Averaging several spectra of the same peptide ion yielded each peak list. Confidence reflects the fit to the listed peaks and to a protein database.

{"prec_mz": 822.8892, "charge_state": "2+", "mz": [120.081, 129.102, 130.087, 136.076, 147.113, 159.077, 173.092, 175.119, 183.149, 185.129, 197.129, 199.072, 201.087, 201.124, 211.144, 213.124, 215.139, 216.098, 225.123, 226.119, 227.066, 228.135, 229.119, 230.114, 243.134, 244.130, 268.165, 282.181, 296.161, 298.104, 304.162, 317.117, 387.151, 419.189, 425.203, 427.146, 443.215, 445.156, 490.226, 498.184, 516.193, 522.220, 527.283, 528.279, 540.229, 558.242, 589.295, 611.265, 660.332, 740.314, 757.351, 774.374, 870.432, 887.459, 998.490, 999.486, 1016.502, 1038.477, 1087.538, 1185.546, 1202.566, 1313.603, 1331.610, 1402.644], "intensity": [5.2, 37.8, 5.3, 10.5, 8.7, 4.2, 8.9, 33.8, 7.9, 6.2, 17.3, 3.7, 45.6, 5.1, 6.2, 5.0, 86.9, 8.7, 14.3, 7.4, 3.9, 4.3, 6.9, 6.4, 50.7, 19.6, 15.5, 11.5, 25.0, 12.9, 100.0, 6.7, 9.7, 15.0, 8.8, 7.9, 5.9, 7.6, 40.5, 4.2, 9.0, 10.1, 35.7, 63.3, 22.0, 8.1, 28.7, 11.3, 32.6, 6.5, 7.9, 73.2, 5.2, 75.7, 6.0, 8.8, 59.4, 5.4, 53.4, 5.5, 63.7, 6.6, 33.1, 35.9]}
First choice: ELAEDAELNAVADER
How sure: high, 99%
Modified residues: none
Monoisotopic mass: 1643.7639 Da
Matched intensity: 74%
Stretches of unproven order: E1-L2
Peak identities: 173.092: AE-CO internal, 175.119: y1, 185.129: LA internal, 201.087: AE internal, 215.139: a2, 225.123: b2-H2O, 228.135: LN internal, 243.134: b2, 296.161: b3-H2O, 304.162: y2, 387.151: AEDA internal, 419.189: y3, 425.203: b4-H2O, 443.215: b4, 445.156: EDAE internal, 490.226: y4, 540.229: b5-H2O, 558.242: b5, 589.295: y5, 611.265: b6-H2O, 660.332: y6, 740.314: b7-H2O, 757.351: y7-NH3, 774.374: y7, 870.432: y8-NH3, 887.459: y8, 998.490: y9-H2O, 1016.502: y9, 1038.477: b10-H2O, 1087.538: y10, 1185.546: y11-NH3, 1202.566: y11, 1313.603: y12-H2O, 1331.610: y12, 1402.644: y13

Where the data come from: Biological source: Escherichia coli. Fragmented using HCD.